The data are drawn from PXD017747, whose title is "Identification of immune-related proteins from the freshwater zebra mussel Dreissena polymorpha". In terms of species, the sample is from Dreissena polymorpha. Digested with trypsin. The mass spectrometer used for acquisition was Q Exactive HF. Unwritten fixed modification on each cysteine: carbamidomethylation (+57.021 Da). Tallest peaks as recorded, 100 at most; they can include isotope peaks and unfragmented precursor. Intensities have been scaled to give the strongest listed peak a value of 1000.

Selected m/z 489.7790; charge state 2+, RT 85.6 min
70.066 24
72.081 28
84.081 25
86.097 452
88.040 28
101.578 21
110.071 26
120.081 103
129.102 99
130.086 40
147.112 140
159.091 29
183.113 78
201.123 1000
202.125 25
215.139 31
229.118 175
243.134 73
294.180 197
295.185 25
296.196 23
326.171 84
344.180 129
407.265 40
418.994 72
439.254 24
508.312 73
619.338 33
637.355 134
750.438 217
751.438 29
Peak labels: [(72.08, "imm. V"), (84.08, "imm. K-NH3"), (86.10, "imm. L/I"), (120.08, "imm. F"), (129.10, "y1-H2O"), (130.09, "y1-NH3"), (147.11, "y1"), (201.12, "a2"), (202.13, "a2 isotope"), (215.14, "int TI"), (229.12, "b2"), (243.13, "int LE"), (294.18, "y2"), (295.19, "y2 isotope"), (326.17, "int LET-H2O"), (344.18, "int LET"), (407.27, "y3"), (508.31, "y4"), (619.34, "y5-H2O"), (637.36, "y5"), (750.44, "y6"), (751.44, "y6 isotope")]
Likeliest peptide: EVLETIFK
ID confidence: 0.50
Next best: EVLETLFK (0.50)
Observed mass: 977.543 Da